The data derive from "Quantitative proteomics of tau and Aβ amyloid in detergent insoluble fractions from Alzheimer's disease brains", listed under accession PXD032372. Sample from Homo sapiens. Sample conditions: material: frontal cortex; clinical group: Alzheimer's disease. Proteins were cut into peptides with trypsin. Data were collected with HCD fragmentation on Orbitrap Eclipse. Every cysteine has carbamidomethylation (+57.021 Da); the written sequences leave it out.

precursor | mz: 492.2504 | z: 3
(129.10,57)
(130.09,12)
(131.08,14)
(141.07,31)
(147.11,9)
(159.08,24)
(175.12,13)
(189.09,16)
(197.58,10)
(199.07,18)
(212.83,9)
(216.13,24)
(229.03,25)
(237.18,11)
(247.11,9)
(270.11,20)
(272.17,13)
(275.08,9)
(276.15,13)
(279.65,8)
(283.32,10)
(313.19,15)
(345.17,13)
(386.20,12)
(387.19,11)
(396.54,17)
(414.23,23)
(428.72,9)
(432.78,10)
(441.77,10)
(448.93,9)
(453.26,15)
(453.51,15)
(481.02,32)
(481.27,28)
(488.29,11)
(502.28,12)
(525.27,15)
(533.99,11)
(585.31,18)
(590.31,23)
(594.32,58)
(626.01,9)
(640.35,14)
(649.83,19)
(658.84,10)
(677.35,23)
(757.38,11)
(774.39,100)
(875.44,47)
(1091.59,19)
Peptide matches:
* ASEPSKTPSSVQEK	0.99
Theoretical neutral mass: 1473.7311 Da | Mass error: -1.2 ppm | Share of listed intensity explained: 62% | Bonds covered: 9 of 13 | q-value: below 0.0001 | Protein match: Protein bassoon (BSN, Q9UPA5) | Residues: 595-608 | Observed mass: 1473.729 Da | Order not fixed by the main ion series: A1-S2, P4-S5, S10-Q12
Marked peaks: y1 147.11 | y2 276.15 | y5 590.31 | y6 677.35 | y7 774.39 | y8 875.44 | y9(2+) 502.28 | y11(2+) 594.32 | y11(3+) 396.54 | y12(2+) 658.84 | b2 159.08 | y1-H2O 129.10 | y1-NH3 130.09 | y3-H2O 386.20 | y3-NH3 387.19 | y7-NH3 757.38 | y11-H2O(2+) 585.31 | y12-H2O(2+) 649.83 | b2-H2O 141.07 | b3-H2O 270.11 | a2 131.08 | internal SK 216.13 | internal PSK 313.19 | internal PSKT 414.23